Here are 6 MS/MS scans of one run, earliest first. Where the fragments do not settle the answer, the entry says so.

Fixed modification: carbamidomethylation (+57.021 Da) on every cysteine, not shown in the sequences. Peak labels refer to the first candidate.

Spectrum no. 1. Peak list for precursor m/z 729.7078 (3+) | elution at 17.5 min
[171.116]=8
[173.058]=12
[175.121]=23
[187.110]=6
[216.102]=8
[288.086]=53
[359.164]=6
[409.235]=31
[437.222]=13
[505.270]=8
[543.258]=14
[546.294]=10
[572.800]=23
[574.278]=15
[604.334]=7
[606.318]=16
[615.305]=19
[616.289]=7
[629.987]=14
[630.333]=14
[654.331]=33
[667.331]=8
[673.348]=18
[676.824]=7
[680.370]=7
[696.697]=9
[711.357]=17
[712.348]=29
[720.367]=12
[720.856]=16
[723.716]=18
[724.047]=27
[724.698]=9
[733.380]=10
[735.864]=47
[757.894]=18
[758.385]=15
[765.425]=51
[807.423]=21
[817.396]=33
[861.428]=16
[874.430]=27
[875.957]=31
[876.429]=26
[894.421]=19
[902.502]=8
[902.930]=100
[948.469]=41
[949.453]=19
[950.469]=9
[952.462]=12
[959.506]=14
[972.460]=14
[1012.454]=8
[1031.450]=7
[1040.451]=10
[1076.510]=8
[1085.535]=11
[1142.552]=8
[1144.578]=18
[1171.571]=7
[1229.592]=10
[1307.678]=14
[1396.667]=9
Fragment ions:
948.469,y8
875.957,y16 2+
724.047,prec-H2O 3+ isotope
175.121,y1
807.423,y15 2+
615.305,y11 2+
723.716,prec-H2O 3+
757.894,y14 2+
673.348,b6
861.428,y7
574.278,b5
629.987,y17 3+
543.258,y9 2+
437.222,b4
1085.535,y9
733.380,y6
1229.592,y11
950.469,b18 2+
505.270,y4
1142.552,y10
171.116,b2
604.334,y5
Proposed peptides:
- VAEHHVATLSGHSQEVCGLR: 0.99
PTMs: only the fixed ones
Monoisotopic mass: 2186.0651 Da
Precursor error: +16.7 ppm
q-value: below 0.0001
Protein: Cell division cycle protein 20 homolog (CDC20, Q12834)
Position in protein: 297-316
Organism: Homo sapiens
Order not shown by the fragments: V1-A2, A7-L9, C17-G18

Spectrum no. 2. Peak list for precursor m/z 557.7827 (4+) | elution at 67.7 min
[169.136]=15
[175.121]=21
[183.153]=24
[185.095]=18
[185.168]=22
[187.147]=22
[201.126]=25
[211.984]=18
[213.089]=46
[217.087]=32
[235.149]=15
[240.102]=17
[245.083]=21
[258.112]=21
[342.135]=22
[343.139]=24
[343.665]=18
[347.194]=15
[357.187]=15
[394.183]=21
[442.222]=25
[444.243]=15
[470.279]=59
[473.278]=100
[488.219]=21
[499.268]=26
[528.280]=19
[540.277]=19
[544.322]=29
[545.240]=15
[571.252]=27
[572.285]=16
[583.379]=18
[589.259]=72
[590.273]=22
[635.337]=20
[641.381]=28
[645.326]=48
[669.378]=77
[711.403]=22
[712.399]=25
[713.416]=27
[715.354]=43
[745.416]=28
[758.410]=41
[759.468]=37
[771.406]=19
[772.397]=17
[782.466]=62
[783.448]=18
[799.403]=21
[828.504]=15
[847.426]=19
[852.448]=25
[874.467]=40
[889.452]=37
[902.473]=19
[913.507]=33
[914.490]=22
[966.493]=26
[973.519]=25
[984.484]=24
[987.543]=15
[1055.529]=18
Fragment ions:
589.259,b5
715.354,y12 2+
571.252,b5-H2O
966.493,y8-H2O
201.126,y2-NH3
984.484,y8
342.135,b3-NH3
799.403,b7
488.219,b4
635.337,y11 2+
528.280,y9 2+
847.426,y7
771.406,a7
1055.529,y9
343.665,b6 2+
Proposed peptides:
- SRDETPLCTIAHWQDSLAK: 0.90
PTMs: only the fixed ones
Monoisotopic mass: 2227.0692 Da
Precursor error: +14.6 ppm
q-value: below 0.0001
Protein: AT-rich interactive domain-containing protein 1B (ARID1B, Q8NFD5)
Position in protein: 1995-2013
Organism: Homo sapiens
Order not shown by the fragments: S1-E4, T9-I10, W13-K19

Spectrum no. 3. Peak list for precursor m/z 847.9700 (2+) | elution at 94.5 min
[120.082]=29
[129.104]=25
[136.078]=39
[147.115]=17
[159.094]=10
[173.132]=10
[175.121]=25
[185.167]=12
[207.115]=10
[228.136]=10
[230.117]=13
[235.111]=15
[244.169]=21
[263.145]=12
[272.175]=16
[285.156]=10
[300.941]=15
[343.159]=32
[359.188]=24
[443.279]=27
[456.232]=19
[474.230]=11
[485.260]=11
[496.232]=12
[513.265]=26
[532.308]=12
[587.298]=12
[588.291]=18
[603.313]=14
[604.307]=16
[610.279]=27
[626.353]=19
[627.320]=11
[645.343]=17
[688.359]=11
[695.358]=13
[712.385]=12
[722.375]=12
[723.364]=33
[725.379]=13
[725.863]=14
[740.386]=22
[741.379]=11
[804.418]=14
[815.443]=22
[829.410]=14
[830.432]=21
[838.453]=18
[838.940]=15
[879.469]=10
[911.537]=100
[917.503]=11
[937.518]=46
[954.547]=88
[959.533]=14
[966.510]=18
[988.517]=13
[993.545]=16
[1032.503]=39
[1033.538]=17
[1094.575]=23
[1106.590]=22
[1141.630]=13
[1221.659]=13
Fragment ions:
954.547,b10
937.518,b10-NH3
723.364,y7-H2O
129.104,y1-H2O
359.188,y3
1094.575,y11-NH3
244.169,y2
147.115,y1
838.940,prec-H2O 2+
587.298,y5
741.379,y7
Proposed peptides:
- KAAELAKGQGPGEVDPK: 0.55

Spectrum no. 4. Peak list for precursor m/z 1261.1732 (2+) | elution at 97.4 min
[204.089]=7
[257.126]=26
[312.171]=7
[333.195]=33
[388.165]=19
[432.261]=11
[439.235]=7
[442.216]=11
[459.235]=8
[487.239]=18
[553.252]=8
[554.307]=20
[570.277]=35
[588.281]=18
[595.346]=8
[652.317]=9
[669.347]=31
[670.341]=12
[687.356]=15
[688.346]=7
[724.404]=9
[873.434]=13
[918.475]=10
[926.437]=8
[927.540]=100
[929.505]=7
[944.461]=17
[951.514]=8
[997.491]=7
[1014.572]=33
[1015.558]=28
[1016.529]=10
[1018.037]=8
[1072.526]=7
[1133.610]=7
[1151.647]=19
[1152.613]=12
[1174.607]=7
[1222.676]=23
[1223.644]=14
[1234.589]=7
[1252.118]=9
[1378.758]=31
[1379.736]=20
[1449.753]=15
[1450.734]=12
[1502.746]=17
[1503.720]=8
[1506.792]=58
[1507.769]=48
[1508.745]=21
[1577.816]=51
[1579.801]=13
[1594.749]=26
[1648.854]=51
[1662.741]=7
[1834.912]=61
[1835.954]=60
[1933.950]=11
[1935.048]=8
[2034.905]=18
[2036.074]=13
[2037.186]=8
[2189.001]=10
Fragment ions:
927.540,y8
1506.792,y15
1648.854,y17
1577.816,y16
1507.769,b16
570.277,b6-H2O
1014.572,y9
333.195,y2
669.347,b7-H2O
1378.758,y13
1594.749,b17
257.126,b3
1222.676,y11
388.165,b4
487.239,b5
588.281,b6
944.461,b9
687.356,b7
873.434,b8
432.261,y3
926.437,b9-H2O
1018.037,y20 2+
595.346,internal PPSTLV
997.491,b10-H2O
1133.610,y10-H2O
1072.526,b11
Proposed peptides:
- AGQMVTVWAAGAGVAHSPPSTLVWK: 0.99
PTMs: none
Monoisotopic mass: 2520.2947 Da
Precursor error: +14.7 ppm
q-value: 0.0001
Protein: Lamin-B2 (LMNB2, Q03252)
Position in protein: 525-549
Organism: Homo sapiens
Order not shown by the fragments: A1-Q3, G13-V14, A15-H16, P18-L22, W24-K25

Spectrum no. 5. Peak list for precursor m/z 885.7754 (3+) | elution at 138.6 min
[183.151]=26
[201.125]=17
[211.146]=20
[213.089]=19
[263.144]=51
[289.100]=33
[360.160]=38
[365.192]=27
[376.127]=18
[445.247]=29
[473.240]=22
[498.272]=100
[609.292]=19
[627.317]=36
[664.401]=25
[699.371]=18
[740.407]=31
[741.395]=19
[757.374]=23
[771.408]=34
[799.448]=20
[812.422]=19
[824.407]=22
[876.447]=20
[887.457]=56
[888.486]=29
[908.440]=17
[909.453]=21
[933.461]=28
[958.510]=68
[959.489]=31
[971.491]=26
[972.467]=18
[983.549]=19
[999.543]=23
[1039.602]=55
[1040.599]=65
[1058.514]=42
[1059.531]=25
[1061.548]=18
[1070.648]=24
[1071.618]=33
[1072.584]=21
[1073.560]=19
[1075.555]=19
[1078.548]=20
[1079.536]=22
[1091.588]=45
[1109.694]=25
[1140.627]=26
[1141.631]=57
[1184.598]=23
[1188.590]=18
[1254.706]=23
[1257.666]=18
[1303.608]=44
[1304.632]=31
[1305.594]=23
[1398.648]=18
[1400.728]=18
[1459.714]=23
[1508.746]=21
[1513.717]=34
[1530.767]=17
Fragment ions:
498.272,y4
958.510,y8
887.457,y7
627.317,y5
1513.717,y13-NH3
289.100,b2
740.407,y6
933.461,y16 2+
757.374,y13-NH3 2+
1459.714,y12
609.292,y5-H2O
1398.648,b13
1257.666,y10
376.127,b3
1530.767,y13
Proposed peptides:
- CQSMGLLPTHASDWLAFIEPPER: 0.99
PTMs: only the fixed ones
Monoisotopic mass: 2654.2621 Da
Precursor error: +15.9 ppm
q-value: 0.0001
Protein: ER membrane protein complex subunit 4 (EMC4, Q5J8M3)
Position in protein: 151-173
Organism: Homo sapiens
Order not shown by the fragments: C1-Q2, M4-L7, P8-H10, S12-D13, W14-L15, P20-R23

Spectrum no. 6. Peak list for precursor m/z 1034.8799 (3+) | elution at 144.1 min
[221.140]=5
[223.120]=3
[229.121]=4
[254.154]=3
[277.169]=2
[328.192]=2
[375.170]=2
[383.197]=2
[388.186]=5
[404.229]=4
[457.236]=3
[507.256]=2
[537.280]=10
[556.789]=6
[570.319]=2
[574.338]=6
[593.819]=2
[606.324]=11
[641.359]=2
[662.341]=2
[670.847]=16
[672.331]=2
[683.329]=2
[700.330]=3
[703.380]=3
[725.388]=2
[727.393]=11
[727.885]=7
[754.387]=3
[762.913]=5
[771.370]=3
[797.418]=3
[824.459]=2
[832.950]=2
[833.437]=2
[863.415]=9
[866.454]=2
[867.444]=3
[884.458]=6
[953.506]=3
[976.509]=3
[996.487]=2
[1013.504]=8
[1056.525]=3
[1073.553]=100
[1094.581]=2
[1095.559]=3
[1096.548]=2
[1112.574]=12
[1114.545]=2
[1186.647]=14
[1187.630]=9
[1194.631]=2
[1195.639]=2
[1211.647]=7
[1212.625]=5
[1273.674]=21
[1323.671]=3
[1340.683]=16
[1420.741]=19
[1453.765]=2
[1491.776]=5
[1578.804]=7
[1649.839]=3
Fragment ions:
1073.553,y9
1273.674,y11
1420.741,y12
1340.683,b13
1186.647,y10
1112.574,b11
537.280,y9 2+
863.415,y7
1013.504,b10
1211.647,b12
1578.804,y14
884.458,b9
574.338,y5
388.186,b4
1491.776,y13
229.121,internal EV
404.229,y3
771.370,b8
1095.559,b11-NH3
703.380,y6
976.509,y8
1649.839,y15
1323.671,b13-NH3
700.330,b7
1056.525,y9-NH3
457.236,internal EVVE
593.819,y10 2+
996.487,b10-NH3
866.454,b9-H2O
1453.765,b14
328.192,internal EVV
Proposed peptides:
- VSNSPSQAIEVVELASAFSLPICEGLTQR: 0.99
PTMs: only the fixed ones
Monoisotopic mass: 3101.5703 Da
Precursor error: +15.3 ppm
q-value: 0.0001
Protein: Small ribosomal subunit protein mS39 (PTCD3, Q96EY7)
Position in protein: 620-648
Organism: Homo sapiens
Order not shown by the fragments: V1-S4, P5-Q7, G25-L26, T27-R29

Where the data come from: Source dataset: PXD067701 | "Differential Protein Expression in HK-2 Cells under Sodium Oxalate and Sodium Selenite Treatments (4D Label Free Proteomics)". The origin of the sample is Homo sapiens. Sample details: strain: HK-2; material: cells; treatment: sodium oxalate. The digest was prepared with trypsin. Acquisition details: instrument Q Exactive, fragmentation HCD.